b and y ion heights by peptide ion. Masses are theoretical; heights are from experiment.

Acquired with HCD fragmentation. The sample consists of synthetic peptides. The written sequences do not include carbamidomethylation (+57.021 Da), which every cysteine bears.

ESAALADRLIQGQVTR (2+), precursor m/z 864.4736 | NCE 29
    m/z: 175.119 Int.: 17 = y1
    m/z: 276.167 Int.: 2 = y2
    m/z: 359.156 Int.: 4 = b4
    m/z: 535.825 Int.: 100 = y9 2+
    m/z: 543.277 Int.: 4 = b6
    m/z: 560.315 Int.: 8 = y5
    m/z: 628.857 Int.: 2 = y11 2+
    m/z: 685.399 Int.: 2 = y12 2+
    m/z: 688.374 Int.: 8 = y6
    m/z: 756.436 Int.: 2 = y14 2+
    m/z: 799.952 Int.: 52 = y15 2+
    m/z: 801.458 Int.: 8 = y7
    m/z: 814.405 Int.: 6 = b8
    m/z: 914.542 Int.: 12 = y8
    m/z: 927.489 Int.: 2 = b9
    m/z: 1040.573 Int.: 10 = b10
    m/z: 1168.632 Int.: 17 = b11
    m/z: 1225.654 Int.: 4 = b12
    m/z: 1452.781 Int.: 2 = b14
    m/z: 1553.828 Int.: 8 = b15

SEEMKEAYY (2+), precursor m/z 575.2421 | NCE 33
    m/z: 182.081 Int.: 100 = y1
    m/z: 217.082 Int.: 65 = b2
    m/z: 345.145 Int.: 18 = y2
    m/z: 346.124 Int.: 31 = b3
    m/z: 477.165 Int.: 8 = b4
    m/z: 605.260 Int.: 6 = b5
    m/z: 673.319 Int.: 19 = y5
    m/z: 734.303 Int.: 25 = b6
    m/z: 804.360 Int.: 11 = y6
    m/z: 805.340 Int.: 40 = b7
    m/z: 933.402 Int.: 16 = y7
    m/z: 968.403 Int.: 10 = b8

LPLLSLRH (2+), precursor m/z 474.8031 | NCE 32
    m/z: 156.077 Int.: 17 = y1
    m/z: 211.144 Int.: 59 = b2
    m/z: 312.178 Int.: 3 = y2
    m/z: 313.193 Int.: 2 = y5 2+
    m/z: 324.228 Int.: 18 = b3
    m/z: 369.735 Int.: 5 = y6 2+
    m/z: 418.261 Int.: 81 = y7 2+
    m/z: 425.262 Int.: 8 = y3
    m/z: 437.312 Int.: 3 = b4
    m/z: 512.294 Int.: 56 = y4
    m/z: 625.378 Int.: 100 = y5
    m/z: 738.462 Int.: 77 = y6
    m/z: 793.529 Int.: 4 = b7
    m/z: 835.515 Int.: 29 = y7

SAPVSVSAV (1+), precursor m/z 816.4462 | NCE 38
    m/z: 118.086 Int.: 6 = y1
    m/z: 159.076 Int.: 37 = b2
    m/z: 189.123 Int.: 9 = y2
    m/z: 256.129 Int.: 100 = b3
    m/z: 276.155 Int.: 12 = y3
    m/z: 355.198 Int.: 16 = b4
    m/z: 375.224 Int.: 1 = y4
    m/z: 442.230 Int.: 7 = b5
    m/z: 541.298 Int.: 5 = b6
    m/z: 658.377 Int.: 3 = y7

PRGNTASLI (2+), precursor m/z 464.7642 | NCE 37
    m/z: 132.102 Int.: 53 = y1
    m/z: 245.186 Int.: 24 = y2
    m/z: 254.161 Int.: 18 = b2
    m/z: 263.640 Int.: 9 = b5 2+
    m/z: 299.159 Int.: 4 = b6 2+
    m/z: 342.675 Int.: 5 = b7 2+
    m/z: 425.226 Int.: 15 = b4
    m/z: 526.273 Int.: 36 = b5
    m/z: 597.310 Int.: 38 = b6
    m/z: 684.342 Int.: 100 = b7
    m/z: 797.426 Int.: 24 = b8

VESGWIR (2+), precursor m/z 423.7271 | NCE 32
    m/z: 175.119 Int.: 15 = y1
    m/z: 229.118 Int.: 17 = b2
    m/z: 288.203 Int.: 7 = y2
    m/z: 474.282 Int.: 4 = y3
    m/z: 531.304 Int.: 10 = y4
    m/z: 618.336 Int.: 100 = y5
    m/z: 747.378 Int.: 38 = y6

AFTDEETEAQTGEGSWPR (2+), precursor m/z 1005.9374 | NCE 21
    m/z: 272.172 Int.: 100 = y2
    m/z: 458.251 Int.: 25 = y3
    m/z: 564.230 Int.: 12 = b5
    m/z: 602.305 Int.: 58 = y5
    m/z: 693.273 Int.: 27 = b6
    m/z: 731.347 Int.: 12 = y6
    m/z: 788.369 Int.: 54 = y7
    m/z: 794.320 Int.: 27 = b7
    m/z: 889.416 Int.: 71 = y8
    m/z: 896.885 Int.: 29 = y16 2+
    m/z: 923.363 Int.: 46 = b8
    m/z: 994.400 Int.: 40 = b9
    m/z: 1017.475 Int.: 71 = y9
    m/z: 1088.512 Int.: 94 = y10
    m/z: 1122.459 Int.: 38 = b10
    m/z: 1217.555 Int.: 48 = y11
    m/z: 1223.506 Int.: 31 = b11
    m/z: 1318.602 Int.: 35 = y12
    m/z: 1409.570 Int.: 15 = b13
    m/z: 1447.645 Int.: 25 = y13
    m/z: 1553.624 Int.: 17 = b15
    m/z: 1739.703 Int.: 17 = b16

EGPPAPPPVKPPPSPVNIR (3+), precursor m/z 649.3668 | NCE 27
    m/z: 284.124 Int.: 2 = b3
    m/z: 440.256 Int.: 3 = y8 2+
    m/z: 452.214 Int.: 14 = b5
    m/z: 488.782 Int.: 20 = y9 2+
    m/z: 552.830 Int.: 2 = y10 2+
    m/z: 598.367 Int.: 1 = y5
    m/z: 650.890 Int.: 4 = y12 2+
    m/z: 699.417 Int.: 15 = y13 2+
    m/z: 747.943 Int.: 100 = y14 2+
    m/z: 782.452 Int.: 3 = y7
    m/z: 783.462 Int.: 8 = y15 2+
    m/z: 831.988 Int.: 20 = y16 2+
    m/z: 879.505 Int.: 4 = y8
    m/z: 880.515 Int.: 3 = y17 2+
    m/z: 976.557 Int.: 14 = y9
    m/z: 1300.774 Int.: 1 = y12

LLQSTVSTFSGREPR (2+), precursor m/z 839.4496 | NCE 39
    m/z: 175.119 Int.: 30 = y1
    m/z: 227.175 Int.: 15 = b2
    m/z: 272.172 Int.: 100 = y2
    m/z: 355.234 Int.: 10 = b3
    m/z: 401.214 Int.: 4 = y3
    m/z: 442.266 Int.: 2 = b4
    m/z: 614.337 Int.: 3 = y5
    m/z: 618.820 Int.: 3 = y11 2+
    m/z: 662.336 Int.: 5 = y12 2+
    m/z: 701.369 Int.: 4 = y6
    m/z: 726.365 Int.: 10 = y13 2+
    m/z: 782.908 Int.: 5 = y14 2+
    m/z: 949.485 Int.: 5 = y8
    m/z: 1036.517 Int.: 11 = y9
    m/z: 1135.585 Int.: 5 = y10
    m/z: 1236.633 Int.: 4 = y11
    m/z: 1277.685 Int.: 6 = b12
    m/z: 1323.665 Int.: 5 = y12
    m/z: 1406.727 Int.: 11 = b13

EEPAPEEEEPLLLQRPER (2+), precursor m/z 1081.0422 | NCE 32
    m/z: 175.119 Int.: 9 = y1
    m/z: 259.092 Int.: 6 = b2
    m/z: 356.145 Int.: 7 = b3
    m/z: 401.214 Int.: 8 = y3
    m/z: 427.182 Int.: 1 = b4
    m/z: 524.235 Int.: 2 = b5
    m/z: 561.343 Int.: 11 = y9 2+
    m/z: 625.864 Int.: 7 = y10 2+
    m/z: 653.278 Int.: 2 = b6
    m/z: 690.386 Int.: 9 = y11 2+
    m/z: 754.907 Int.: 10 = y12 2+
    m/z: 782.320 Int.: 4 = b7
    m/z: 798.458 Int.: 1 = y6
    m/z: 867.955 Int.: 25 = y14 2+
    m/z: 903.473 Int.: 4 = y15 2+
    m/z: 911.363 Int.: 1 = b8
    m/z: 952.000 Int.: 100 = y16 2+
    m/z: 1016.521 Int.: 15 = y17 2+
    m/z: 1040.406 Int.: 2 = b9
    m/z: 1121.679 Int.: 10 = y9
    m/z: 1250.722 Int.: 3 = y10
    m/z: 1734.902 Int.: 3 = y14
    m/z: 1760.870 Int.: 1 = b15
    m/z: 1986.965 Int.: 2 = b17

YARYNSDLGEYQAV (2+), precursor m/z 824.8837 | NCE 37
    m/z: 118.086 Int.: 19 = y1
    m/z: 189.123 Int.: 13 = y2
    m/z: 235.108 Int.: 3 = b2
    m/z: 317.182 Int.: 3 = y3
    m/z: 391.209 Int.: 12 = b3
    m/z: 435.691 Int.: 9 = b7 2+
    m/z: 492.233 Int.: 2 = b8 2+
    m/z: 520.743 Int.: 3 = b9 2+
    m/z: 554.272 Int.: 3 = b4
    m/z: 585.265 Int.: 3 = b10 2+
    m/z: 668.315 Int.: 8 = b5
    m/z: 755.347 Int.: 4 = b6
    m/z: 870.374 Int.: 100 = b7
    m/z: 983.458 Int.: 20 = b8
    m/z: 1040.480 Int.: 32 = b9
    m/z: 1169.522 Int.: 99 = b10
    m/z: 1332.585 Int.: 12 = b11
    m/z: 1460.644 Int.: 3 = b12

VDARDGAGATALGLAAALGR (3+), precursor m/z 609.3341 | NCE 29
    m/z: 175.119 Int.: 3 = y1
    m/z: 232.140 Int.: 10 = y2
    m/z: 286.140 Int.: 1 = b3
    m/z: 336.214 Int.: 2 = y7 2+
    m/z: 345.224 Int.: 13 = y3
    m/z: 407.196 Int.: 3 = b9 2+
    m/z: 416.262 Int.: 23 = y4
    m/z: 421.266 Int.: 2 = y9 2+
    m/z: 457.720 Int.: 12 = b10 2+
    m/z: 487.299 Int.: 49 = y5
    m/z: 493.239 Int.: 12 = b11 2+
    m/z: 549.781 Int.: 4 = b12 2+
    m/z: 558.336 Int.: 62 = y6
    m/z: 578.291 Int.: 11 = b13 2+
    m/z: 634.833 Int.: 4 = b14 2+
    m/z: 670.352 Int.: 3 = b15 2+
    m/z: 671.420 Int.: 19 = y7
    m/z: 685.326 Int.: 5 = b7
    m/z: 728.441 Int.: 100 = y8
    m/z: 742.348 Int.: 5 = b8
    m/z: 813.385 Int.: 12 = b9
    m/z: 841.525 Int.: 19 = y9
    m/z: 912.562 Int.: 7 = y10
    m/z: 914.433 Int.: 8 = b10
    m/z: 985.470 Int.: 36 = b11
    m/z: 1013.610 Int.: 2 = y11
    m/z: 1098.554 Int.: 3 = b12
    m/z: 1155.575 Int.: 17 = b13
    m/z: 1268.659 Int.: 2 = b14